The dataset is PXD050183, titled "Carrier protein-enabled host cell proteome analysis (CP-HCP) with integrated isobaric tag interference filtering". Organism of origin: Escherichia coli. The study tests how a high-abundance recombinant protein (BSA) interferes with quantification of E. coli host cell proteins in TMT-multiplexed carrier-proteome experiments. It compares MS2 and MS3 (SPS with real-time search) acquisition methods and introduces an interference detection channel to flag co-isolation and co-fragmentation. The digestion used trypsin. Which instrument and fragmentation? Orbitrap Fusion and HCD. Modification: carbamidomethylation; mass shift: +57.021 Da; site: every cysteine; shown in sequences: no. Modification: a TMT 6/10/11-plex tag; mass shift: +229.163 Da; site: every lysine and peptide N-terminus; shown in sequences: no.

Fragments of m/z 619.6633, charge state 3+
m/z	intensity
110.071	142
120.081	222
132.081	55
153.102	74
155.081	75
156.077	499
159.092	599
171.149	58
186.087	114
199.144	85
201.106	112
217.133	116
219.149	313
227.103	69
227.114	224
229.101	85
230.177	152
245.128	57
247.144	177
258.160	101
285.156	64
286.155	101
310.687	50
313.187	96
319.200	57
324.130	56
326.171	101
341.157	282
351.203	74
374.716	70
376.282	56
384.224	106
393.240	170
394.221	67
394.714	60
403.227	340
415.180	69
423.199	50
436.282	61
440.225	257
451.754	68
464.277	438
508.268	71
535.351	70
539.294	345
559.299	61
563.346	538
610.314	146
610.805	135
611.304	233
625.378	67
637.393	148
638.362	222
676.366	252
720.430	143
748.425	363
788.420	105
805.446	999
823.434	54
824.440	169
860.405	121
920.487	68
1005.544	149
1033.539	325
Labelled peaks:
805.446 b6
159.092 W immonium
156.077 y1
748.425 b5
539.294 y5
1033.539 b8
341.157 y3
440.225 y4
227.114 y2
638.362 y6
824.440 y7
1005.544 a8
110.071 H immonium
186.087 GQ internal
201.106 PM-CO internal
384.224 VVNA internal
788.420 b6-NH3
258.160 WV-CO internal
286.155 WV internal
313.187 VVN internal
229.101 PM internal
199.144 VV internal
155.081 GP internal
415.180 PMW internal
285.156 VGQ internal
171.149 VV-CO internal
324.130 y3-NH3
423.199 y4-NH3
Possible sequences:
* YAVGQGPMWVVVNAH [very strong]
Modified residues: only the fixed ones
Monoisotopic mass: 1855.9606 Da
Explained intensity: 54%
Bonds covered: 9 of 14
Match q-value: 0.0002
Source protein: 6-phosphogluconolactonase (pgl, Q8X926)
Taxon: Escherichia coli
Measured neutral mass: 1855.968 Da